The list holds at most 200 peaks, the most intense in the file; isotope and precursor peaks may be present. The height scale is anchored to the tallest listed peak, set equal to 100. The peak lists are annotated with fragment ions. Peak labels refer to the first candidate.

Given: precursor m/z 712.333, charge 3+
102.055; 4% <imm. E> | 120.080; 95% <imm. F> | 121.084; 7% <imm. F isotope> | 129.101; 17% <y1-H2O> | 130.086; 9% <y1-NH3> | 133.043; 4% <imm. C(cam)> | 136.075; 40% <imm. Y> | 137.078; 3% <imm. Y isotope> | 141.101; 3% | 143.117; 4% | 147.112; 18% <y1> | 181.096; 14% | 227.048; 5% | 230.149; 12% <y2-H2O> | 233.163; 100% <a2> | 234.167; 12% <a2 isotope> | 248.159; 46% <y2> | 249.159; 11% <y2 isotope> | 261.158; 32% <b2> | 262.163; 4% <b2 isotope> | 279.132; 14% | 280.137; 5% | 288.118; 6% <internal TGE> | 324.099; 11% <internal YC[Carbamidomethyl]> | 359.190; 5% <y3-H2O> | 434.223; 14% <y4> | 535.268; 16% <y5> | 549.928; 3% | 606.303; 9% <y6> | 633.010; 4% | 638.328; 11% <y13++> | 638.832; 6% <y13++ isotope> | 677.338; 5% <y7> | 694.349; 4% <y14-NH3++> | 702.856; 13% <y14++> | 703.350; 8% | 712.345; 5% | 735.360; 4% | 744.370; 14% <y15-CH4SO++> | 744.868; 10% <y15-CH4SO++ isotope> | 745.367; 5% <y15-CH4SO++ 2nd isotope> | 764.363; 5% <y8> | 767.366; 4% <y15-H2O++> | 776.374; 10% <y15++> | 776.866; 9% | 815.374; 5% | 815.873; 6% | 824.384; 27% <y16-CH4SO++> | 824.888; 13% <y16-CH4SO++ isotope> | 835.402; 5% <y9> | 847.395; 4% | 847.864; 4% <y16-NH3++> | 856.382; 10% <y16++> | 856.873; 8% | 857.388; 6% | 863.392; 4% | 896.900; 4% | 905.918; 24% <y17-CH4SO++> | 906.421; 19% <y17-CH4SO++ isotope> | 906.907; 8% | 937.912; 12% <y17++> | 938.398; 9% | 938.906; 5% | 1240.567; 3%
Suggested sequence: FLYC[Carbamidomethyl]M[Oxidation]EGINRASAATGETK
ID confidence: 0.99
Molecular formula: C90H143N25O31S2 | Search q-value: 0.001 | Species: Phaeodactylum tricornutum | Order not fixed by the main ion series: F1-L2, G7-R10, G16-E17

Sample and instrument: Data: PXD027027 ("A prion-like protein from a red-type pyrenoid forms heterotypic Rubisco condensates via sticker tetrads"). Derived from Phaeodactylum tricornutum CCAP 1055/1. Mid-log cultures (optionally DSP-crosslinked) lysed with glass beads; soluble fraction immunoprecipitated with anti-Rubisco on Protein A resin; SDS elution, concentrated in blocking SDS gel, in-gel digestion; LC-MS/MS on Q Exactive. Sample details: strain: CCAP 1055/1; material: cells, soluble lysate fraction; extract: anti-Rubisco co-immunoprecipitation; treatment: DSP crosslinking. Peptides were produced with trypsin as the protease. Instrument and fragmentation method: Q Exactive, HCD.